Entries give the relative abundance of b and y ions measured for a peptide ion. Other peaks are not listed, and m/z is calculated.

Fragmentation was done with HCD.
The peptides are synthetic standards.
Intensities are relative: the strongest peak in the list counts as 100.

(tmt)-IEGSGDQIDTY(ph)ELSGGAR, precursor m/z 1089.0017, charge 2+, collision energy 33
175.119 39 y1
246.156 10 y2
303.178 11 y3
343.254 70 b1
360.199 25 y4
447.231 24 y5
472.297 73 b2
529.318 20 b3
560.315 25 y6
616.350 17 b4
673.372 8 b5
689.358 8 y7
788.399 100 b6
916.457 26 b7
932.387 9 y8
1029.541 25 b8
1033.435 78 y9
1144.568 66 b9
1148.462 22 y10
1245.616 9 b10
1261.546 10 y11
1389.605 10 y12
1504.632 5 y13
1561.653 9 y14
1617.688 7 b12
1648.685 4 y15
1705.707 16 y16
1834.749 6 y17

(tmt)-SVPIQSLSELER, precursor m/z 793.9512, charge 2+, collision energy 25
175.119 27 y1
304.162 2 y2
317.202 28 b1
416.271 100 b2
513.323 2 b3
546.288 1 y4
586.320 3 y10^2
626.407 7 b4
633.320 3 y5
635.854 4 y11^2
746.404 3 y6
754.466 7 b5
833.436 6 y7
841.498 4 b6
954.582 6 b7
961.495 6 y8
1074.579 2 y9
1170.657 9 b9
1171.632 82 y10
1270.700 7 y11
1283.741 3 b10
1412.783 13 b11

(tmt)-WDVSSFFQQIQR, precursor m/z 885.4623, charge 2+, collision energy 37
175.119 40 y1
303.178 10 y2
416.250 31 b1
531.276 100 b2
544.320 7 y4
630.345 19 b3
672.379 7 y5
717.377 17 b4
804.409 24 b5
819.447 10 y6
951.477 35 b6
966.516 7 y7
1053.548 14 y8
1098.546 21 b7
1140.580 31 y9
1226.604 16 b8
1239.648 46 y10
1354.675 37 y11
1467.747 4 b10
1595.806 9 b11

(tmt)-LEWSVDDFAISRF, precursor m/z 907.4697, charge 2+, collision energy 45
166.086 6 y1
322.187 11 y2
343.254 88 b1
409.219 14 y3
472.297 100 b2
522.303 6 y4
593.341 77 y5
658.376 28 b3
740.409 48 y6
745.408 40 b4
844.477 8 b5
855.436 20 y7
959.504 13 b6
1074.531 48 b7
1156.563 3 y10
1221.599 6 b8

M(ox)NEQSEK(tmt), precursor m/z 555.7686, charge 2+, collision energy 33
262.086 49 b2
376.276 47 y1
391.128 39 b3
505.318 41 y2
592.350 100 y3
720.409 59 y4
849.452 27 y5

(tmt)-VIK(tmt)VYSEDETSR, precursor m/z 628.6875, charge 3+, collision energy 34
175.119 25 y1
262.151 3 y2
329.239 24 b1
363.199 25 y3
400.294 23 b3^2
442.323 9 b2
449.828 25 b4^2
492.241 58 y4
531.360 27 b5^2
574.876 12 b6^2
607.268 11 y5
639.397 24 b7^2
696.911 100 b8^2
721.870 12 y10^2
736.311 3 y6
761.432 45 b9^2
778.412 31 y11^2
811.956 14 b10^2
823.343 13 y7
855.472 15 b11^2
986.406 11 y8
1085.475 5 y9

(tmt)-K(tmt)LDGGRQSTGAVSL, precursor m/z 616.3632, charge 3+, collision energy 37
132.102 29 y1
219.134 60 y2
294.218 7 b1^2
318.202 1 y3
350.760 4 b2^2
408.273 50 b3^2
436.784 1 b4^2
465.295 2 b5^2
587.428 5 b1
607.375 2 b7^2
650.891 2 b8^2
701.414 3 b9^2
729.925 43 b10^2
765.444 100 b11^2
814.978 18 b12^2
858.494 7 b13^2
1032.543 10 y11
1147.570 2 y12
1260.654 2 y13